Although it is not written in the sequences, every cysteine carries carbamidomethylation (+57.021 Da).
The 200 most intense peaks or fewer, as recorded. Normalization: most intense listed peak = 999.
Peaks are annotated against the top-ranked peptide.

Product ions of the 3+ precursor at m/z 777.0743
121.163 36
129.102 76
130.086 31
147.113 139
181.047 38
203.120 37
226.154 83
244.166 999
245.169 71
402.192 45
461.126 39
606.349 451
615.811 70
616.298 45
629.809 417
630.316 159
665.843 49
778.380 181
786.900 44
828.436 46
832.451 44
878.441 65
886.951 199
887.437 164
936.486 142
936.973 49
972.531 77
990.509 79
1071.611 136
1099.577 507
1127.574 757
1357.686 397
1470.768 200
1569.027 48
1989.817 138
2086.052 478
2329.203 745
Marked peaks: 129.102 = y1-H2O, 130.086 = y1-NH3, 147.113 = y1, 226.154 = y2-H2O, 244.166 = y2, 245.169 = y2+i, 606.349 = b5, 629.809 = b11(2+), 630.316 = b11(2+)+i, 832.451 = b7, 878.441 = b16-NH3(2+), 886.951 = b16(2+), 936.486 = b17(2+), 972.531 = y9, 990.509 = b9, 1071.611 = y10, 1099.577 = a10, 1127.574 = b10, 1357.686 = b12, 1470.768 = b13, 2086.052 = b19, 2329.203 = prec
Possible identities:
1. RAQLHPETGHMVITSNVVDPK (secure, 99%)
Mods: none | Elemental formula: C100H165N31O31S | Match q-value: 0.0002 | Measured neutral mass: 2328.201 Da

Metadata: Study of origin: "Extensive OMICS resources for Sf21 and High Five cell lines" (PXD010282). Species listed for the study: Spodoptera frugiperda and Trichoplusia ni. Conditions of this sample: strain: High Five; material: cells; extract: tryptic peptides, high pH reversed-phase prefractionated; method: MaxQuant Andromeda peak list, HCD FTMS. The protein sample was treated with trypsin for digestion. Where isotope peaks gave a fragment's charge, it was converted to its singly charged m/z.